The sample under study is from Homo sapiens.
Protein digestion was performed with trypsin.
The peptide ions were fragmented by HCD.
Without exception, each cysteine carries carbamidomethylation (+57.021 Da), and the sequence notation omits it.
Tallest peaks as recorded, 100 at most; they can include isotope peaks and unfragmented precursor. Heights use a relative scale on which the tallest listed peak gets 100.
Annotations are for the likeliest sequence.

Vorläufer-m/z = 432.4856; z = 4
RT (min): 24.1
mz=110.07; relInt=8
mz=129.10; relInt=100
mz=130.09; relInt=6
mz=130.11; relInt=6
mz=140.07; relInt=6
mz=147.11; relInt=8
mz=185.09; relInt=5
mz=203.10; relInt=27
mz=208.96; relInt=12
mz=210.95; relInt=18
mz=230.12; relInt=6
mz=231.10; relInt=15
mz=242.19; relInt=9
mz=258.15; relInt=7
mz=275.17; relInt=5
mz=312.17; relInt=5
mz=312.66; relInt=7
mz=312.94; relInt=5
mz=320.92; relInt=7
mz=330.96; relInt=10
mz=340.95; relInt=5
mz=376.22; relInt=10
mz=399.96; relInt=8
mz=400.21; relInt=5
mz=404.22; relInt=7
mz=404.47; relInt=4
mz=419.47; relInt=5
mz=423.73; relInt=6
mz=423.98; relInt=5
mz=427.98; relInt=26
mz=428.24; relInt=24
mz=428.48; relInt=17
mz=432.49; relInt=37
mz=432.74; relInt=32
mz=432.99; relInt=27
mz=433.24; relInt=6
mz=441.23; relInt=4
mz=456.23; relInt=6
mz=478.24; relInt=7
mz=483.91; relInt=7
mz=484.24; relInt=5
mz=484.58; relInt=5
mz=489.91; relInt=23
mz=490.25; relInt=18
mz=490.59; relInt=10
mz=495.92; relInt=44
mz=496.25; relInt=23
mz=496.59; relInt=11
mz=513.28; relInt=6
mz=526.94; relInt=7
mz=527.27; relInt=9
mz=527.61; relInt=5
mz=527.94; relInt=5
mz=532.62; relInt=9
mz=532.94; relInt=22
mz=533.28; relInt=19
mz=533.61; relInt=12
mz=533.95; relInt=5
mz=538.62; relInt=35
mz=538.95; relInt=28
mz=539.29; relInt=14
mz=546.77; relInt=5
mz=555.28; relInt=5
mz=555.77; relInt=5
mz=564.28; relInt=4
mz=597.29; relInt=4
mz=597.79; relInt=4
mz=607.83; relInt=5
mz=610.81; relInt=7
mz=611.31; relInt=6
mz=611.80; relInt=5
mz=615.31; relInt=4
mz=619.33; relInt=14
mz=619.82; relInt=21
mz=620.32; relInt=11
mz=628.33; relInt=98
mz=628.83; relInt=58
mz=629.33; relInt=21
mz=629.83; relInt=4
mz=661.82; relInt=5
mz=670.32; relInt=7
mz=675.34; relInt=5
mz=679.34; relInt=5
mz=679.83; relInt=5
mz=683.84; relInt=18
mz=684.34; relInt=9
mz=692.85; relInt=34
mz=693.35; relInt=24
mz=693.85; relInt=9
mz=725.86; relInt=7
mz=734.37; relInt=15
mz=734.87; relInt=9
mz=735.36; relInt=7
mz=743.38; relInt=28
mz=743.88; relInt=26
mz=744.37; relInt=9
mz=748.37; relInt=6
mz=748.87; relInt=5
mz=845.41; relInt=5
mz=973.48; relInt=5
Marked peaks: 147.11: y(1) +K | 275.17: y(2) +Q | 376.22: y(3) +T | 513.28: y(4) +H | 628.33: y(10) 2+ | 692.85: y(11) 2+ +E | 743.38: y(12) 2+ +T | 495.92: y(12) 3+ | 538.62: y(13) 3+ +K | 404.22: y(13) 4+ | 242.19: b(2) +LK | 607.83: b(10) 2+ | 129.10: y(1)-H2O | 130.09: y(1)-NH3 | 258.15: y(2)-NH3 | 312.17: y(5)-H2O 2+ | 312.66: y(5)-NH3 2+ | 619.33: y(10)-H2O 2+ | 619.82: y(10)-NH3 2+ | 683.84: y(11)-H2O 2+ | 734.37: y(12)-H2O 2+ | 427.98: p-H2O 4+ | 428.24: p-NH3 4+ | 432.49: p 4+ | 203.10: int. TE-CO | 230.12: int. TQ | 231.10: int. TE | 110.07: imm(H) | 130.11: y(1)-H2O isotope | 404.47: y(13) 4+ isotope | 428.48: p-NH3 4+ isotope | 432.74: p 4+ isotope | 432.99: p 4+ 2nd isotope | 433.24: p 4+ 3rd isotope | 496.25: y(12) 3+ isotope | 496.59: y(12) 3+ 2nd isotope | 538.95: y(13) 3+ isotope | 539.29: y(13) 3+ 2nd isotope | 620.32: y(10)-NH3 2+ isotope | 628.83: y(10) 2+ isotope | 629.33: y(10) 2+ 2nd isotope | 629.83: y(10) 2+ 3rd isotope | 684.34: y(11)-H2O 2+ isotope | 693.35: y(11) 2+ isotope | 693.85: y(11) 2+ 2nd isotope | 734.87: y(12)-H2O 2+ isotope | 735.36: y(12)-H2O 2+ 2nd isotope | 743.88: y(12) 2+ isotope
Call: LKTESERLEQHTQK (prob. 0.99)
Chemical formula: C72H123N23O26
Cleavages seen: 8 of 13
Neutral mass: 1725.913 Da